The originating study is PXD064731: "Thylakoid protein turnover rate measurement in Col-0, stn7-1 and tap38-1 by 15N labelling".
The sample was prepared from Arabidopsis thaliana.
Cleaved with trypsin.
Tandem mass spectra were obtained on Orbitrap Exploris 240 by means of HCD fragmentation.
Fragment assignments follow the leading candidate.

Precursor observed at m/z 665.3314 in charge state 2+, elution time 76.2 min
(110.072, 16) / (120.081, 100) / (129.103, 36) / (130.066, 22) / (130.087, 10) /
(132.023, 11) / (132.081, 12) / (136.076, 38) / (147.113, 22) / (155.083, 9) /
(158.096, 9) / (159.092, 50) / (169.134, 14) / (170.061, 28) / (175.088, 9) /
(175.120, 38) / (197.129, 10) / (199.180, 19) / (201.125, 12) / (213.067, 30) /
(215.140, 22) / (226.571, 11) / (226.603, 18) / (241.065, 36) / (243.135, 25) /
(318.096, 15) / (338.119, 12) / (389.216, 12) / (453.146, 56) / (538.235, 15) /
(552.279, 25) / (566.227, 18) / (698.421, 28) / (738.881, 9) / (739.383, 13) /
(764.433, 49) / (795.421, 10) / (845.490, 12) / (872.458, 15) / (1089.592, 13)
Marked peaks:
m/z 175.12: y1
m/z 389.22: y3
m/z 552.28: y4
m/z 764.43: y6
m/z 1089.59: y9
m/z 241.07: b2
m/z 338.12: b3
m/z 453.15: b4
m/z 566.23: b5
m/z 213.07: a2
m/z 538.24: a5
m/z 136.08: Imm-Y
Sequences that fit: {"C(+39.99)PPDIVLYVDR": "moderate"}
Neutral mass: 1328.648 Da